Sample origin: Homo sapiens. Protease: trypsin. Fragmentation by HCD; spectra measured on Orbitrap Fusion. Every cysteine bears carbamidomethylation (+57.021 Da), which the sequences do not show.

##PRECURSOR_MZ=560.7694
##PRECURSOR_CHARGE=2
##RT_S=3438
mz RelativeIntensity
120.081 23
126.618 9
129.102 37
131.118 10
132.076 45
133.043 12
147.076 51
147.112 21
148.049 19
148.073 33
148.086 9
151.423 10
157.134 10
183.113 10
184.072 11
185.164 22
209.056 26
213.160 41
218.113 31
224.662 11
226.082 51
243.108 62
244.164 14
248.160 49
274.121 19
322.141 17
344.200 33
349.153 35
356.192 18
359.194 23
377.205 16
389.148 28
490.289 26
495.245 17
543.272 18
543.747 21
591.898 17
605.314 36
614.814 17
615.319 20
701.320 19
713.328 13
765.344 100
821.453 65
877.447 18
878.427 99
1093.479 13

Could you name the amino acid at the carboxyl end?
Residue: lysine (K).

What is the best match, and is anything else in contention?
NQLCDLETK - 99%

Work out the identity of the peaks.
129.102: y1-H2O, 133.043: immonium C(cam), 147.112: y1, 226.082: b2-NH3, 243.108: b2, 248.160: y2, 356.192: b3, 359.194: y3-H2O, 377.205: y3, 389.148: int LCD, 490.289: y4, 605.314: y5, 765.344: y6, 878.427: y7

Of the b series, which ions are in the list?
b2 and b3.